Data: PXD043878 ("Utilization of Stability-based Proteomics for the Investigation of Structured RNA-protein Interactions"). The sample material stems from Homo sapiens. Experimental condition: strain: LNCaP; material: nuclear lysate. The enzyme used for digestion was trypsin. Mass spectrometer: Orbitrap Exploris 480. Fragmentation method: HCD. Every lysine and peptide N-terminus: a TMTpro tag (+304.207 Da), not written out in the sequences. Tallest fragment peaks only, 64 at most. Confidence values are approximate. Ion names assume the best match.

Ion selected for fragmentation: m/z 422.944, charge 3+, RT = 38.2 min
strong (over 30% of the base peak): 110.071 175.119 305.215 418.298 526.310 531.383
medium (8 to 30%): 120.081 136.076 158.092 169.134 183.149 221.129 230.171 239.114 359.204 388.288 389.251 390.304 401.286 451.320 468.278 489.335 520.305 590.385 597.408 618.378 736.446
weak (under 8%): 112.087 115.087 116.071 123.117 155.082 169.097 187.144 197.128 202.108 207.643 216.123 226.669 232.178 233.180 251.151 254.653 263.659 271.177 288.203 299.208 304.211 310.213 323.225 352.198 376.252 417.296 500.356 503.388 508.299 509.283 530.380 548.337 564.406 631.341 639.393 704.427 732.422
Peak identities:
175.119	y1
288.203	y2
389.251	y3
526.310	y4
263.659	y4 2+
639.393	y5
736.446	y6
418.298	b1
531.383	b2
158.092	y1-NH3
271.177	y2-NH3
508.299	y4-H2O
509.283	y4-NH3
254.653	y4-H2O 2+
390.304	a1
503.388	a2
239.114	int. HT
251.151	int. IH
352.198	int. IHT
110.071	Imm-H
112.087	Imm-R-NH3
305.215	intact tag
Possible peptides:
1) LLPIHTLR | 99%
Mods: only the fixed ones; Formula: C53[13C]7H104N14[15N]2O13; Monoisotopic mass: 1265.8144 Da; Backbone bonds with an ion: 7 of 7; Protein: InaD-like protein (PATJ, Q8NI35); Protein positions: 562-569; Protein's organism: Homo sapiens; Order not fixed by the main ion series: none